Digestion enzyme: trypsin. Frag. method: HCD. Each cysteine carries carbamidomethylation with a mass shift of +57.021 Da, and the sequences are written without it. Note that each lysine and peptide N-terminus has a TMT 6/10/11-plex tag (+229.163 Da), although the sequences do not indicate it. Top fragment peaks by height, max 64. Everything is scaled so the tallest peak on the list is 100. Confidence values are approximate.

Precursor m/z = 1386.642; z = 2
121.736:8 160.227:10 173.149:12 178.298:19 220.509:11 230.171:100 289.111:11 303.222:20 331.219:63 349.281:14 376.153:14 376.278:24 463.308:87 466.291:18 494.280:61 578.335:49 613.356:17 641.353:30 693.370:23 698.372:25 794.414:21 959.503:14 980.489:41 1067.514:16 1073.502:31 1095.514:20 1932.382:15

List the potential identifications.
{"TYFGPYDETTCIDWTDDSK": 0.99}

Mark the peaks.
230.171 → intact tag
303.222 → a1+
331.219 → b1+
376.153 → internal PYD
376.278 → y1+
463.308 → y2+
466.291 → a2+
494.280 → b2+
578.335 → y3+
613.356 → a3+
641.353 → b3+
693.370 → y4+
698.372 → b4+
794.414 → y5+
980.489 → y6+
1073.502 → b7+
1095.514 → y7+

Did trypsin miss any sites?
None.

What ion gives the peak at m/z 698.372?
m/z 698.372 corresponds to b4+, i.e. the first 4 residues (TYFG), charge 1+.

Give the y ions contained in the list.
y1, y2, y3, y4, y5, y6 and y7.